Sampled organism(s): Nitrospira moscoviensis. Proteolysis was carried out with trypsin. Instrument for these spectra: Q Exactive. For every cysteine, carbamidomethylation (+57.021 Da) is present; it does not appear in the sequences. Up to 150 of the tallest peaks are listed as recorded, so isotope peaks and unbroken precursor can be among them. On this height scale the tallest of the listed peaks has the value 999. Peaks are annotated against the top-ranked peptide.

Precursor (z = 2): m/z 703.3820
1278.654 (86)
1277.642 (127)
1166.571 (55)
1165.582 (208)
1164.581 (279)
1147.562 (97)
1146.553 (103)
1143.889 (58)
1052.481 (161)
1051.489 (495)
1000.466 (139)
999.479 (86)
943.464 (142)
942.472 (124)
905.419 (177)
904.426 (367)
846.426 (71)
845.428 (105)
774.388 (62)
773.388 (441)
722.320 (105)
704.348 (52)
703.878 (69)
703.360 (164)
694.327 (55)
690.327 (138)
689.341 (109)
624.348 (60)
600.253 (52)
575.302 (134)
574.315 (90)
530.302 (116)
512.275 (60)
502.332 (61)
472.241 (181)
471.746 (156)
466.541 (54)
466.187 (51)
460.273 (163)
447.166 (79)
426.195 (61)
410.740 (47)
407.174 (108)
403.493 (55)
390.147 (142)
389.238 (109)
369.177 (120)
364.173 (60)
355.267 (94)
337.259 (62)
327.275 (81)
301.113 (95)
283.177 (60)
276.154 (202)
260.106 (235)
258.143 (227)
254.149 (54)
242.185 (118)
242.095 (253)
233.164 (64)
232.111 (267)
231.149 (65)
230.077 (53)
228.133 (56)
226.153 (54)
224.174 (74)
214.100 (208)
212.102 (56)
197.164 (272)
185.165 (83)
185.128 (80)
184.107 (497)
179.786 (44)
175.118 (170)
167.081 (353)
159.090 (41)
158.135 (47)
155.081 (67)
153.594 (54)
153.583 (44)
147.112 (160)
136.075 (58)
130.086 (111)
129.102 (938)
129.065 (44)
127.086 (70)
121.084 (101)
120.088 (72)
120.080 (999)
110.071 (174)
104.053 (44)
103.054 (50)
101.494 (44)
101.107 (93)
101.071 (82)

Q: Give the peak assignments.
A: 175.12 y1, 530.30 y5, 773.39 y8, 904.43 y9, 1051.49 y10, 1164.58 y11, 1277.64 y12, 242.19 b2, 355.27 b3, 502.33 b4, 1146.55 y11-H2O, 224.17 b2-H2O, 337.26 b3-H2O, 101.11 a1, 327.28 a3, 101.07 immonium Q, 104.05 immonium M, 120.08 immonium F, 121.08 immonium F iso1, 774.39 y8 iso1, 1147.56 y11-H2O iso1, 1165.58 y11 iso1, 1278.65 y12 iso1

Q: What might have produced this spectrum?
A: KLLFMGGEIGQGR - very high
Looks chimeric with: QMFGPGVDNAIEK, charge 2, m/z 703.34; its peaks: 147.11 y1, 260.11 b2, 276.15 y2, 389.24 y3, 407.17 b3, 460.27 y4, 574.32 y5, 689.34 y6, 845.43 y8